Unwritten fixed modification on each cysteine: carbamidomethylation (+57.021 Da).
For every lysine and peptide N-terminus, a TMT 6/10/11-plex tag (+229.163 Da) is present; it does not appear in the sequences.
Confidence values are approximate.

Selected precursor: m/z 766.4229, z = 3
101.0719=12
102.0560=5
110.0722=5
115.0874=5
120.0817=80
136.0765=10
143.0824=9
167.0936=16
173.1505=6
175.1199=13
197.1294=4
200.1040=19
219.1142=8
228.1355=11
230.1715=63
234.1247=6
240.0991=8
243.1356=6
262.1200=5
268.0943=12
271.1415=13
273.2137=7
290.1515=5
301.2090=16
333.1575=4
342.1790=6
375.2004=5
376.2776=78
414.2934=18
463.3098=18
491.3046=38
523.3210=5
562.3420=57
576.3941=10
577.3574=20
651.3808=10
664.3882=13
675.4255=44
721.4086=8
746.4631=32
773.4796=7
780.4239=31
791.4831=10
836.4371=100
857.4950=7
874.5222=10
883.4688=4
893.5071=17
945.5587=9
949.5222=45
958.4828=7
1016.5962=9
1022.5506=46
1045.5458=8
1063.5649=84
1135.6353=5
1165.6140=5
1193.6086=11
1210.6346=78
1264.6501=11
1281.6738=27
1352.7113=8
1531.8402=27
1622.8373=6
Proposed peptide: AIYSGDLNFAAAQALADK
Confidence in the match: 99%
Modified residues: only the fixed ones
Elemental formula: C98[13C]8H167N23[15N]2O31
Calculated monoisotopic mass: 2296.2469 Da
Matched intensity: 80%
Protein match: 1-(5-phosphoribosyl)-5-[(5-phosphoribosylamino)methylideneamino] imidazole-4-carboxamide isomerase (hisA, Q0K692)
Location: 226-243
Species: Cupriavidus necator
Stretches of unproven order: none
Fragment ions:
b6: 836.4371
b8: 1063.5649
imm(F): 120.0817
y1: 376.2776
b9: 1210.6346
intact tag: 230.1715
y3: 562.3420
b7: 949.5222
y4: 675.4255
y2: 491.3046
y5: 746.4631
y13-NH3^2: 780.4239
b10: 1281.6738
b3: 577.3574
internal AQ: 200.1040
b2: 414.2934
b1: 301.2090
internal AAQ: 271.1415
b4: 664.3882
imm(Q): 101.0719
b9-NH3: 1193.6086
internal LN: 228.1355
b10-NH3: 1264.6501
y6: 874.5222
imm(Y): 136.0765
y7: 945.5587
y8: 1016.5962
internal AA: 143.0824
b11: 1352.7113
b8-H2O: 1045.5458
b5: 721.4086
internal FA: 219.1142
a1: 273.2137
y6-NH3: 857.4950
internal AAAQ: 342.1790
b14: 1622.8373
internal NF-CO: 234.1247
internal NF: 262.1200
internal AA-CO: 115.0874
internal FAA: 290.1515
internal NFA: 333.1575

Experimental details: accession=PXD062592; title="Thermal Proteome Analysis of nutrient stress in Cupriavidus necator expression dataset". Species: Cupriavidus necator H16. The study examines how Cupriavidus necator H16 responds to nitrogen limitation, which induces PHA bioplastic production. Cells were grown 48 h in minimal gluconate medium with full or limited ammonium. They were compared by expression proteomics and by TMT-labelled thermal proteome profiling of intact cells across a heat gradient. The sample: strain: H16; material: cells. Proteins were proteolysed with trypsin. Run on Q Exactive. Charge deconvolution was applied to those fragments whose charge was readable.